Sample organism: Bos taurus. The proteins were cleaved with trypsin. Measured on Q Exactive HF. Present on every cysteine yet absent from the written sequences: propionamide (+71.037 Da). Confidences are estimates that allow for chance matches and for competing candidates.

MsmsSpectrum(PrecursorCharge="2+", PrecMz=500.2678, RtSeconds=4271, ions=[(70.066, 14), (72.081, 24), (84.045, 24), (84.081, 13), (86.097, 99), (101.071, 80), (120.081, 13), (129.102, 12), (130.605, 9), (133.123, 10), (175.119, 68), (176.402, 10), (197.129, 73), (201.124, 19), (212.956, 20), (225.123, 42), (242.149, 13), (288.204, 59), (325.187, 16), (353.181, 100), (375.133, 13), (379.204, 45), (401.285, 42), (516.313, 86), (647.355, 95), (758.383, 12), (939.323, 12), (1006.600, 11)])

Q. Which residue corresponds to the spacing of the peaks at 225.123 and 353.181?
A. The gap equals 128.058 and corresponds to glutamine (Q), which has a residue mass of 128.059.

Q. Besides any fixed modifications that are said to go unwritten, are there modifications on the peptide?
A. Yes, cyclisation to pyroglutamate on the N-terminus.

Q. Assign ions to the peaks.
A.
175.12 → y1 +R
288.20 → y2 +I
401.29 → y3 +I
516.31 → y4 +D
647.36 → y5 +M
225.12 → b2 +[Gln->pyro-Glu]-QL
353.18 → b3 +Q
758.38 → y6-NH3
379.20 → y6-H2O++
84.05 → a1
197.13 → a2
325.19 → a3
242.15 → internal LQ
375.13 → internal QMD
86.10 → imm L/I
101.07 → imm Q

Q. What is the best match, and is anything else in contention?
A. [Gln->pyro-Glu]-QLQMDIIR, 0.99

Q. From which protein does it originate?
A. Twinfilin-1 (TWF1, Q56JV6), residues 286 to 293.

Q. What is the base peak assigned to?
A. m/z 353.181 corresponds to b3, i.e. the first 3 residues (QLQ), charge 1+.

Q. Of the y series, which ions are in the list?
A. y1, y2, y3, y4 and y5.